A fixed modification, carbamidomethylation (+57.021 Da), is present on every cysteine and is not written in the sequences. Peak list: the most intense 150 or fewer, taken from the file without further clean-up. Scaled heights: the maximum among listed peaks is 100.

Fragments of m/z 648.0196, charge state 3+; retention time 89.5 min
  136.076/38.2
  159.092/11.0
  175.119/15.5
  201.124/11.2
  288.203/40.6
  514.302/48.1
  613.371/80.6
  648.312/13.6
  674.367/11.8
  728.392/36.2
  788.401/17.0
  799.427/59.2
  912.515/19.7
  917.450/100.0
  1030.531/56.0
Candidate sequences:
#1 FRIDAANELIADVPEIR (prob. 99%)
PTMs: none
Theoretical neutral mass: 1941.0320 Da
Precursor error: +2.6 ppm
Matched intensity: 87%
Bond coverage: 10 of 16
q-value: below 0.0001
Neutral mass: 1941.037 Da
Peaks accounted for: 175.119 y1, 288.203 y2, 514.302 y4, 613.371 y5, 674.367 b6, 728.392 y6, 788.401 b7, 799.427 y7, 912.515 y8, 917.450 b8, 1030.531 b9

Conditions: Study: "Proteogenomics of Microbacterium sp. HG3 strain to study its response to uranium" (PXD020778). Sample organism: Microbacterium sp. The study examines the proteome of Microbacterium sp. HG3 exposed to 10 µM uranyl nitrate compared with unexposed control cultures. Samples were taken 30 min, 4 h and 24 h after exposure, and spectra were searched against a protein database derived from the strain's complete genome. Recorded for this sample: strain: HG3. Proteins were cut into peptides with trypsin. MS/MS acquired on Q Exactive HF.